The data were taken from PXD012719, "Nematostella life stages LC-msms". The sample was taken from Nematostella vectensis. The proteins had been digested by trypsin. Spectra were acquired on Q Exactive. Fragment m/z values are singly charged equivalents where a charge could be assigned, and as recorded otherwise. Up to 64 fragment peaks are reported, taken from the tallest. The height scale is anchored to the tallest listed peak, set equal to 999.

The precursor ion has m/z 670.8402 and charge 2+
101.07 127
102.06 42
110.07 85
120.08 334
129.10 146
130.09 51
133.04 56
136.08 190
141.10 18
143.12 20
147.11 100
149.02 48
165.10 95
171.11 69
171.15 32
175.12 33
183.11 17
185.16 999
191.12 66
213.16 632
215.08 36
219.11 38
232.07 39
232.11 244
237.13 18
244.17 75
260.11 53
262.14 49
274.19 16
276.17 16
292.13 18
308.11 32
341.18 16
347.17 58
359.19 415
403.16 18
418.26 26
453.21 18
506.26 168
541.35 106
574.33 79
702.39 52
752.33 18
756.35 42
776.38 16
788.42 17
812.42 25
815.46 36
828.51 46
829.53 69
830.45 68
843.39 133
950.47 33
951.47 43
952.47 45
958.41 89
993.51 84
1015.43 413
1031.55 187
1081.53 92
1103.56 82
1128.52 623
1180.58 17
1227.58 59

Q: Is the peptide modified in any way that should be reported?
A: Negative.

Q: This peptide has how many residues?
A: 12 residues long.

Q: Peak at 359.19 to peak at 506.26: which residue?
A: Gap of 147.07 observed, consistent with residue mass 147.07 for phenylalanine (F).

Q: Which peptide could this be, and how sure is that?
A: IVLGDSSYFPDK
Probability: 99%
Alternatives: -

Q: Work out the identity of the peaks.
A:
ion	m/z
imm(F)	120.08
y1-H2O	129.10
y1-NH3	130.09
imm(Y)	136.08
LG-CO internal	143.12
y1	147.11
LG internal	171.11
a2	185.16
b2	213.16
y2	262.14
y3-H2O	341.18
y3	359.19
y4	506.26
y6	756.35
y7	843.39
y8	958.41
y9	1015.43
y10	1128.52
y11	1227.58

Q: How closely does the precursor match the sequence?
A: The calculated value is m/z 670.8403, and the resulting error is -0.1 ppm.

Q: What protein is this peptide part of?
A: Rab GDP dissociation inhibitor (NEMVEDRAFT_v1g163393, A7RW44), residues 283 to 294.

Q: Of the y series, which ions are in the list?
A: y1, y2, y3, y4, y6, y7, y8, y9, y10 and y11.

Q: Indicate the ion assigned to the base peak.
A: Peak at m/z 185.16, assigned a2: the first 2 residues (IV), charge 1+, minus CO.